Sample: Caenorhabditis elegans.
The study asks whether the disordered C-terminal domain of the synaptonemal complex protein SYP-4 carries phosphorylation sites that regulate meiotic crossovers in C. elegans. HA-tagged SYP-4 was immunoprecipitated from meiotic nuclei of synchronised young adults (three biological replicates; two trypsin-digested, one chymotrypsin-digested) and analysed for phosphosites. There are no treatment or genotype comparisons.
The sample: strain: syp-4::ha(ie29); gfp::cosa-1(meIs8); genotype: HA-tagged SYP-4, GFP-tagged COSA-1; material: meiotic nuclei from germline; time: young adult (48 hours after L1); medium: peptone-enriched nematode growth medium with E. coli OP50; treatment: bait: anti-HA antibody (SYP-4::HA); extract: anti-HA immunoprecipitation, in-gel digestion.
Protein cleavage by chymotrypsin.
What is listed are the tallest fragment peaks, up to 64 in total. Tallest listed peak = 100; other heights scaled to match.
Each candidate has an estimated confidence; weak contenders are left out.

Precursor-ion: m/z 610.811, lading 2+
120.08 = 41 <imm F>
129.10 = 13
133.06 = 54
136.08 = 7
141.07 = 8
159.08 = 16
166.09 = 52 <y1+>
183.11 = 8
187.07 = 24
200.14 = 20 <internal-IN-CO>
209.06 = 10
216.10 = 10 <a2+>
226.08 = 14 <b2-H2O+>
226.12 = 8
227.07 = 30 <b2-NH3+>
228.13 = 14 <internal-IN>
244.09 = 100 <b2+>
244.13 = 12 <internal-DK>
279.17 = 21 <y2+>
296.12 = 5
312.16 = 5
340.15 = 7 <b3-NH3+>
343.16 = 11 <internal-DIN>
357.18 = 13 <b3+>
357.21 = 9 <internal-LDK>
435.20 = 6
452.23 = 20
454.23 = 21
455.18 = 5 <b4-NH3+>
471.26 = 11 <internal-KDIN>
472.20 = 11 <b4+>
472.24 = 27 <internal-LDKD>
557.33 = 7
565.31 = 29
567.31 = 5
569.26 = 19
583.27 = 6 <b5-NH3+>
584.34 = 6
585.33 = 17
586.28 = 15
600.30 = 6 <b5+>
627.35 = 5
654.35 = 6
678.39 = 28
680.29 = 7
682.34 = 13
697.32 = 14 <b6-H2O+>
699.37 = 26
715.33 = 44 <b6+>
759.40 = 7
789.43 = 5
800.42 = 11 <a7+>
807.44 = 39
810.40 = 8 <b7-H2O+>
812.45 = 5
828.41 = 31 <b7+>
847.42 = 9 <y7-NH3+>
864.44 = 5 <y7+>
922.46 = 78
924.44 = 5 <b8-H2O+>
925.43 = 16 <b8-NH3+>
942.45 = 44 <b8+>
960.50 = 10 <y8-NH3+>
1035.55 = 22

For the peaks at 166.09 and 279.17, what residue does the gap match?
A difference of 113.08 is observed; it matches leucine or isoleucine (L/I), residue mass 113.08.

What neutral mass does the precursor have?
1219.607 Da [(m/z − 1.00728) × 2].

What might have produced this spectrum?
DQLDKDINLF
Probability correct: 0.99

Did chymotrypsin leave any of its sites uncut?
After L3 and L9; 2 in total.

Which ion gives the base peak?
m/z 244.09 is identified as b2+, representing the first 2 residues (DQ), charge 1+.